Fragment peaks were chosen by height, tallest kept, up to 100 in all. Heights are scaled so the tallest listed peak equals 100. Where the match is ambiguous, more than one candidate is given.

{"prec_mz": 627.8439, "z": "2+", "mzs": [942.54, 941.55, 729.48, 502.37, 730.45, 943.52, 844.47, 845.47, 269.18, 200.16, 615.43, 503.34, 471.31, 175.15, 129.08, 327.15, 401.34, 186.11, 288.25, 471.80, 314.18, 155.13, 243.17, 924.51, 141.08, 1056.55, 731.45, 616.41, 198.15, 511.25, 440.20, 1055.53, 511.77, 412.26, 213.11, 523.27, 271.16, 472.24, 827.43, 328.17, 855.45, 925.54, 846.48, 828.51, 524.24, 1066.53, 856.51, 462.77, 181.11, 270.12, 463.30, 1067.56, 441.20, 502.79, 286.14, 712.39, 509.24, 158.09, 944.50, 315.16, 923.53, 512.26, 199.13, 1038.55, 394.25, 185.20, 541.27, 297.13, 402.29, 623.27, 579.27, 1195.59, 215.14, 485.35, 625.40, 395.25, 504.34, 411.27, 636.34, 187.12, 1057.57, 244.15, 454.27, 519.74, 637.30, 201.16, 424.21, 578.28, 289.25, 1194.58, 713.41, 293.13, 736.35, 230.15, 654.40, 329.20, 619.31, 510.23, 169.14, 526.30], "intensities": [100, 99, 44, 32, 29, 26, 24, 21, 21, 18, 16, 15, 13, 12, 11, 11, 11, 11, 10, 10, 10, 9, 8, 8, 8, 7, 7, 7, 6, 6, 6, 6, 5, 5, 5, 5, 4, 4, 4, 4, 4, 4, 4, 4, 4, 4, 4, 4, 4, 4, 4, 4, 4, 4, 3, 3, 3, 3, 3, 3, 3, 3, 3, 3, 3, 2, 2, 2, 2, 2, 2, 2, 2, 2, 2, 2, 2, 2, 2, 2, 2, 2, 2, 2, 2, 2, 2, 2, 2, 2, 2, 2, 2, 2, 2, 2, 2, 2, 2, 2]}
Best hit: AGANPDNITILR
How sure: near certain
Other contenders: none close
Modifications: none | Molecular formula: C53H91N17O18 | Monoisotopic mass: 1253.6728 Da | Intensity explained: 44% | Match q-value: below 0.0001 | Observed mass: 1253.673 Da | Order not shown by the fragments: A1-G2
Peaks accounted for: 129.08 [b2]; 158.09 [y1-NH3]; 175.15 [y1]; 200.16 [b3]; 271.16 [y2-NH3]; 286.14 [a4]; 288.25 [y2]; 297.13 [b4-NH3]; 314.18 [b4]; 394.25 [b5-NH3]; 401.34 [y3]; 402.29 [y3 iso1]; 411.27 [b5]; 471.31 [y8(2+)]; 485.35 [y4-NH3]; 502.37 [y4]; 509.24 [b6-NH3]; 526.30 [b6]; 615.43 [y5]; 616.41 [y5 iso1]; 623.27 [b7-NH3]; 729.48 [y6]; 736.35 [b8-NH3]; 844.47 [y7]; 923.53 [y8-H2O]; 924.51 [y8-NH3]; 925.54 [y8-NH3 iso1]; 941.55 [y8]; 1038.55 [y9-NH3]; 1055.53 [y9]

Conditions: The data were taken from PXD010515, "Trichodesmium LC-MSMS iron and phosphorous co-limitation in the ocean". Material from Trichodesmium erythraeum IMS101 was analysed. Sample details: strain: IMS101. The proteins had been digested by trypsin. Note that the instrument was Orbitrap Fusion. Fragments were measured at unit resolution, so match them within 0.5 m/z.